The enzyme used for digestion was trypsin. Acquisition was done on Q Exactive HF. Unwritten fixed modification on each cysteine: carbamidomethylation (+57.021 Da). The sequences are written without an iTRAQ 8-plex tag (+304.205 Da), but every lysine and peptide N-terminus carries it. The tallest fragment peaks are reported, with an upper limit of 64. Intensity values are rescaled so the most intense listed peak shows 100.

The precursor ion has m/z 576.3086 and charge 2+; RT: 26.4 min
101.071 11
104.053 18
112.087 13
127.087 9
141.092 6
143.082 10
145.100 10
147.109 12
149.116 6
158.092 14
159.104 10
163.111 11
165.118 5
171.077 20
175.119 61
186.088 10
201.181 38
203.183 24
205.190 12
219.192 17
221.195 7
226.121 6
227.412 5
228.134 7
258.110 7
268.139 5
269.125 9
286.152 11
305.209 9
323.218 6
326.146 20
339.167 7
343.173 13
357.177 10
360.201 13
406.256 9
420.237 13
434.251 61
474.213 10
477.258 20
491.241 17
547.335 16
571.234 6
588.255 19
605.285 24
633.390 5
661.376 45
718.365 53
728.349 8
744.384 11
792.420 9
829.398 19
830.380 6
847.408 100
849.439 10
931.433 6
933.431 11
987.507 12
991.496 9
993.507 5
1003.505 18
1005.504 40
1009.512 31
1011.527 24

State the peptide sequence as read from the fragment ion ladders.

The precursor appears at m/z 576.3086 with charge 2+; its neutral mass is 1150.603 Da.

The y ladder begins at 19.018 (water plus a proton) and is read from the C-terminus:
y1 175.119: +156.101 = R
y3 360.201: +185.082 = a gap that could be A + N, or G + Q
y4 491.241: +131.040 = M
y5 605.285: +114.044 = N
y6 718.365: +113.080 = L/I
From the final y ion to the full peptide (MH+): 433.24 = E with the terminal +304.21

b series, read from the N-terminus, starting from a proton (1.007):
b1 434.251: +433.244 = E with the terminal +304.21
b2 547.335: +113.084 = L/I
b3 661.376: +114.041 = N
b4 792.420: +131.044 = M
b5 849.439: +57.019 = G
Subtracting water and the last b ion from MH+: 284.16 = a gap that could be Q + R

Joining the ladders at b 849.439 and y 175.119: 128.06 = Q

The matched sequence, ELNMGQR, has a theoretical mass of 1150.607 Da. The mass differences alone cannot distinguish L from I.

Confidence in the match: firm, 99%
Peak assignments: 175.119 is y1, 360.201 is y3, 491.241 is y4, 605.285 is y5, 718.365 is y6, 434.251 is b1, 547.335 is b2, 661.376 is b3, 792.420 is b4, 849.439 is b5, 158.092 is y1-NH3, 286.152 is y2-NH3, 343.173 is y3-NH3, 474.213 is y4-NH3, 588.255 is y5-NH3, 406.256 is a1, 633.390 is a3, 101.071 is immonium Q, 104.053 is immonium M, 112.087 is immonium R-NH3, 305.209 is intact tag